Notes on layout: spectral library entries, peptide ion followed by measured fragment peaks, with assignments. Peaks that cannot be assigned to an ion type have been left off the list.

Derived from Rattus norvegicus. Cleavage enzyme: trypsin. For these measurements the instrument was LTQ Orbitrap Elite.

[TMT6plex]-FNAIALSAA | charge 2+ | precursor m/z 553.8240
562.319;100.0 "b3",675.403;68.2 "b4",746.442;65.6 "b5",
230.170;52.3 "intact tag",120.081;34.0 "F immonium",159.076;19.4 "internal-SA",
491.282;18.5 "b2",161.092;14.5 "y2",647.409;14.2 "a4",
377.238;12.6 "b1",534.329;10.6 "a3"
P(correct): 0.99

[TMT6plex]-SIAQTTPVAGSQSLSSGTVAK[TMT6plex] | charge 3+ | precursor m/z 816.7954
831.477;100.0 "b6",447.313;79.9 "y2",878.515;47.2 "y7",
230.170;46.7 "intact tag",376.276;42.2 "y1",1027.599;40.9 "b8",
730.432;36.6 "b5",791.486;29.5 "y6",704.453;25.0 "y5",
546.384;23.0 "y3",629.380;22.4 "b4",813.467;21.0 "b6-H2O",
169.133;20.0 "internal-PV-CO",1155.662;19.6 "b10",501.325;19.3 "b3",
647.427;17.7 "y4",268.165;15.9 "internal-PVA",860.515;14.9 "y7-H2O",
101.071;11.4 "Q immonium",197.129;10.9 "internal-PV",712.425;10.5 "b5-H2O",
216.098;8.7 "internal-SQ",198.088;8.5 "internal-SQ-H2O",686.448;7.1 "y5-H2O",
430.289;6.8 "b2",360.153;6.2 "internal-GSQS",317.204;5.0 "b1"
P(correct): 0.99

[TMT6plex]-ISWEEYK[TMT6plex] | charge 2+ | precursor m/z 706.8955
230.170;100.0 "intact tag",315.259;29.8 "a1",343.254;27.8 "b1",
1070.536;27.1 "y6",797.431;23.7 "y4",430.286;21.7 "b2",
376.276;20.3 "y1",539.339;18.9 "y2",874.450;15.6 "b5",
745.408;12.4 "b4",668.381;12.0 "y3",983.507;9.7 "y5",
616.365;6.0 "b3",588.369;5.9 "a3",717.413;5.4 "a4",
136.076;5.2 "Y immonium",1037.512;5.1 "b6",846.457;4.9 "a5",
402.293;4.3 "a2",697.889;3.9 "precursor-H2O 2+",1009.517;3.1 "a6",
598.353;2.7 "b3-H2O",532.201;2.7 "internal-SWEE"
P(correct): 0.99